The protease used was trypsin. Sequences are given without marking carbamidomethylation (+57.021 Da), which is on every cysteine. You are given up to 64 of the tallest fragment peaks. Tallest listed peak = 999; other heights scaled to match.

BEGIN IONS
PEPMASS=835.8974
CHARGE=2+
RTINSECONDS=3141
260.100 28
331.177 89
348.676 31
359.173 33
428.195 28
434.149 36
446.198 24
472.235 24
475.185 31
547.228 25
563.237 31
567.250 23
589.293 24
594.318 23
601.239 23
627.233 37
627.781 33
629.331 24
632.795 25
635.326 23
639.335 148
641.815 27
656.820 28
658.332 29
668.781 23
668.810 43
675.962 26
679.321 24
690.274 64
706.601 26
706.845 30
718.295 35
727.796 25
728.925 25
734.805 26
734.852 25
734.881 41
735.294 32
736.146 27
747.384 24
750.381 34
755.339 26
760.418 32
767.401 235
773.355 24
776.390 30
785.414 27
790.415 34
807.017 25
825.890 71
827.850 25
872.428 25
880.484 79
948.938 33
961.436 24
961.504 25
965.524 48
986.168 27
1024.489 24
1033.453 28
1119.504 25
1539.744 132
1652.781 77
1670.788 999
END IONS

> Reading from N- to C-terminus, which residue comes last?
Arginine, i.e. R.

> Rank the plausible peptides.
MAGVSDETIQSYITR - 0.99

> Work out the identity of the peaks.
p 1670.788, y6 767.401, y5 639.335, y14 1539.744, a4 331.177, y7 880.484, b7 690.274, y13(2+) 734.881, y6-NH3 750.381, b4 359.173, b5-H2O 428.195, y11(2+) 656.820, b11 1119.504, b5 446.198, int ETIQ 472.235

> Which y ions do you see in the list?
y5, y6, y7, y11, y13 and y14.